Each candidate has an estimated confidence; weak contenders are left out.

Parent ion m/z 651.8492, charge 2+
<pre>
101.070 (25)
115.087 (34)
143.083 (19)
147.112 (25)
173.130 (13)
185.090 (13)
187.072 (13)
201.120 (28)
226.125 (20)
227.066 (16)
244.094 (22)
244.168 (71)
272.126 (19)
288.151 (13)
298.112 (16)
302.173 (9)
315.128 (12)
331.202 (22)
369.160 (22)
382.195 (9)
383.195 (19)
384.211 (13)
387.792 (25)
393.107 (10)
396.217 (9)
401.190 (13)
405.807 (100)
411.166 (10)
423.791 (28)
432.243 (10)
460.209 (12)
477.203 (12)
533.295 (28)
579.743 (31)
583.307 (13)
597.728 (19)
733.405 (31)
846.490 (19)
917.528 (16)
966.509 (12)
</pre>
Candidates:
1. AAQDAITVTTSPK | confident
Mods: none; Elemental formula: C55H95N15O21; Calculated monoisotopic mass: 1301.6827 Da; Precursor error: +0.9 ppm; Backbone bonds with an ion: 9 of 12; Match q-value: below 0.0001; Protein: Putative L,D-transpeptidase LppS (lppS, Q8NMT9); Position in protein: 173-185; Taxon: Corynebacterium glutamicum; Neutral mass: 1301.684 Da; Residues whose order the peaks leave open: Q3-D4, T7-V8
Interpreted peaks: 147.112 -> y1 | 244.168 -> y2 | 331.202 -> y3 | 432.243 -> y4 | 533.295 -> y5 | 733.405 -> y7 | 846.490 -> y8 | 917.528 -> y9 | 143.083 -> b2 | 115.087 -> a2 | 302.173 -> internal TVT | 315.128 -> internal AQD | 101.070 -> Imm-Q

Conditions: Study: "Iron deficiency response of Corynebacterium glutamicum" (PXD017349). Source species: Corynebacterium glutamicum ATCC 13032. Cells disrupted by bead beating; soluble proteins digested in solution with trypsin; ultrafiltered through a 10 kDa filter; nanoLC-MS/MS shotgun (DDA) and SWATH-MS on a TripleTOF 6600. Recorded for this sample: strain: ATCC 13032; genotype: wild type; material: cells; medium: glucose minimal medium; time: late exponential phase; treatment: regular iron; dose: 36 µM iron. Proteins were digested with trypsin. Instrument = TripleTOF 6600.